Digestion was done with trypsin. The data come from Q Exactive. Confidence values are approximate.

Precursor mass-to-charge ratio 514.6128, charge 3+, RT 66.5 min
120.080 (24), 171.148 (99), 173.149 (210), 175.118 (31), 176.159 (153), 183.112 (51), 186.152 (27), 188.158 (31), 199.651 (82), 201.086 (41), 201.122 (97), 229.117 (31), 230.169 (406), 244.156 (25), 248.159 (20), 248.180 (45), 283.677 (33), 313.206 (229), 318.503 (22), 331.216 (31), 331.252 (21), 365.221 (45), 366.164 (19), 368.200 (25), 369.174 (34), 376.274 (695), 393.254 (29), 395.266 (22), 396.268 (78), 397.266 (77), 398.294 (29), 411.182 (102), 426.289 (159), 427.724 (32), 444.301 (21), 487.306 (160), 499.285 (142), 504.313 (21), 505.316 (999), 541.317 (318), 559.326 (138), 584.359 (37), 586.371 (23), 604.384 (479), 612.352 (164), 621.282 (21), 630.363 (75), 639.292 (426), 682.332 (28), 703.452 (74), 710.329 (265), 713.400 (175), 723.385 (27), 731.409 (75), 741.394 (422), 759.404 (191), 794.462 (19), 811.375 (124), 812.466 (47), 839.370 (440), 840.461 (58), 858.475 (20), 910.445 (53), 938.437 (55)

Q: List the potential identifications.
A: (tmt)-T(ph)LDAEVVEK(tmt)
Reliability: 99%
Other candidates: n/a

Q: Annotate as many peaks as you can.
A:
int(AE) 201.09
int(LD-28) 201.12
int(LD) 229.12
whole tag 230.17
y2-18(2+) 244.16
y1 376.27
b1 411.18
b2-98 426.29
y2-18 487.31
y2 505.32
b3-98 541.32
y3-18 586.37
y3 604.38
b4-98 612.35
b3-18 621.28
b3 639.29
a4 682.33
y4 703.45
b4 710.33
b5-98 741.39
a5 811.38
b5 839.37
b6-98 840.46
a6 910.45
b6 938.44

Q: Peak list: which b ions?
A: b1, b3, b4, b5 and b6.

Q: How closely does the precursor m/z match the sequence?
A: Expected m/z 514.6125; deviation +0.7 ppm.